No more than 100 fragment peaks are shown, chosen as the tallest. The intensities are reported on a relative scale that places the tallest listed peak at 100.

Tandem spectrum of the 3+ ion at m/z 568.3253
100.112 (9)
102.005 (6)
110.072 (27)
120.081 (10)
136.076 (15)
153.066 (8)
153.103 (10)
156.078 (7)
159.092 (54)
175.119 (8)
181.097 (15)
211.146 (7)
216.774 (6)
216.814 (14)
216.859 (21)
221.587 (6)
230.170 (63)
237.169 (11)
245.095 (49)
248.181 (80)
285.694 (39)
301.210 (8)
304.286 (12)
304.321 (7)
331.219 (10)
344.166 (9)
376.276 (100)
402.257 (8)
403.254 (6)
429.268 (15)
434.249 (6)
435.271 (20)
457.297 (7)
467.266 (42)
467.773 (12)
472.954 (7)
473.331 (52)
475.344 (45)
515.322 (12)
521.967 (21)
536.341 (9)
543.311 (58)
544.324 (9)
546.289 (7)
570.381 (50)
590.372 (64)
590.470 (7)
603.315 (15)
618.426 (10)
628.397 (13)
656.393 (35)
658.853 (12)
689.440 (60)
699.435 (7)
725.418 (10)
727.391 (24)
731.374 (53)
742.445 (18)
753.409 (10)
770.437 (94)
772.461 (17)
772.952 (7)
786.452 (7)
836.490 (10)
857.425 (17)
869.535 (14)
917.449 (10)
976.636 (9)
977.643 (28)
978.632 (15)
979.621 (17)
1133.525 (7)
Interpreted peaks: y1 = 376.276 | y2 = 475.344 | y3 = 590.372 | y4 = 689.440 | y5 = 836.490 | y6++ = 467.266 | b1 = 301.210 | b2 = 429.268 | b3 = 543.311 | b4 = 656.393 | b5 = 770.437 | y6-CH4SO = 869.535 | y6-CH4SO++ = 435.271 | b5-NH3 = 753.409 | a3 = 515.322 | a4 = 628.397 | a5 = 742.445 | int PM[Oxidation]V = 344.166 | cleaved tag = 230.170
Candidates, best first:
  [TMT6plex]-AQNLNPM[Oxidation]VDVK[TMT6plex]: firm, 99%
Modifications: a TMT 6/10/11-plex tag on the N-terminus, oxidation on M7 and a TMT 6/10/11-plex tag on K11
Monoisotopic mass: 1701.9489 Da
Error: +3.0 ppm
Share of listed intensity explained: 44%
Backbone bonds with an ion: 10 of 10
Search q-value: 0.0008
Order not fixed by the main ion series: none

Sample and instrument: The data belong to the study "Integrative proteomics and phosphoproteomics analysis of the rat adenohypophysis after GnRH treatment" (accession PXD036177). Biological source: Rattus norvegicus. The sample: material: adenohypophysis; multiplexed conditions: negative control and GnRH (gonadorelin) treated. Enzymatic digestion was performed using trypsin. Fragmentation by HCD; spectra measured on Q Exactive HF.